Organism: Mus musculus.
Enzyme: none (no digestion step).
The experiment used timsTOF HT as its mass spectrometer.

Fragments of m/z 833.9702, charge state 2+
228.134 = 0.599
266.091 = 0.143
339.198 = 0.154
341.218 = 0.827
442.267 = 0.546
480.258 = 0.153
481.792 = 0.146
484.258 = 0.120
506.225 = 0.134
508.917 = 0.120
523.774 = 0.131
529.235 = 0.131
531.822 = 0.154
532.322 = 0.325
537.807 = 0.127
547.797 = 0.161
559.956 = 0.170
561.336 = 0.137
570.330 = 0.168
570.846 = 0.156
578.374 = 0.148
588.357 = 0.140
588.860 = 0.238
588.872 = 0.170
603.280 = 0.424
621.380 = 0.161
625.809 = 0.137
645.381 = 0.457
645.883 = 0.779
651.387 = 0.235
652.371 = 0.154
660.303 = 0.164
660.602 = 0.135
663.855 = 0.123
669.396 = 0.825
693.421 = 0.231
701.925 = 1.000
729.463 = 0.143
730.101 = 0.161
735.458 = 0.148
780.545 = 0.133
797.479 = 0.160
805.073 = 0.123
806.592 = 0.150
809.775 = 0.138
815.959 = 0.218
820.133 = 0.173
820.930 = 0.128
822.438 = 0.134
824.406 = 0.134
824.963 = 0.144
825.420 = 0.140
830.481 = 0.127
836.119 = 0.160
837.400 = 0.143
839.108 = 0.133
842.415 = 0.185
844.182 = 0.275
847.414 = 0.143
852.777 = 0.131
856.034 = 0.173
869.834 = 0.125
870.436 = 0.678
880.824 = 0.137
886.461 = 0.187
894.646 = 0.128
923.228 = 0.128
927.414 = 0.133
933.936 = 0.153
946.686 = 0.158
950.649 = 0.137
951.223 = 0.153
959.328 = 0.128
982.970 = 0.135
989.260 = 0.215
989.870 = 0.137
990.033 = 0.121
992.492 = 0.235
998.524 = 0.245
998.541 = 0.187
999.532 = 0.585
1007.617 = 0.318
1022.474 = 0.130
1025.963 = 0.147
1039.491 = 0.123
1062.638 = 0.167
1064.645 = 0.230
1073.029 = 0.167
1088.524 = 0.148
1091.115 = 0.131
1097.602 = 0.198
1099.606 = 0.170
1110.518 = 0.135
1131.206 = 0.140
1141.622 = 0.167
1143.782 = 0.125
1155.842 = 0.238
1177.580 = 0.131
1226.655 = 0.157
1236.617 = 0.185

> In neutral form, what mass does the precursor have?
Take the m/z, subtract 1.00728, multiply what remains by 2, and you get 1665.926 Da.

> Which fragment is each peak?
228.134,b2
341.218,b3
442.267,b4
506.225,y4
570.330,b5
603.280,y5
645.381,b12(2+)
651.387,b6-18
652.371,b6-17
660.303,y6
663.855,y12(2+)
669.396,b6
693.421,b13-17(2+)
701.925,b13(2+)
797.479,b7
824.963,precursor-18(2+)
870.436,y8
998.541,y9
1007.617,b9
1064.645,b10
1097.602,y10

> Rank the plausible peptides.
NILTQVKPLGPQLMD
How sure: secure, 99%

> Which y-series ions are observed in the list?
y4, y5, y6, y8, y9, y10 and y12.

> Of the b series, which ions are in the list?
b2, b3, b4, b5, b6, b7, b9, b10, b12 and b13.

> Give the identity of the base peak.
The peak at m/z 701.925 is the ion b13(2+), which here means the first 13 residues (NILTQVKPLGPQL), charge 2+.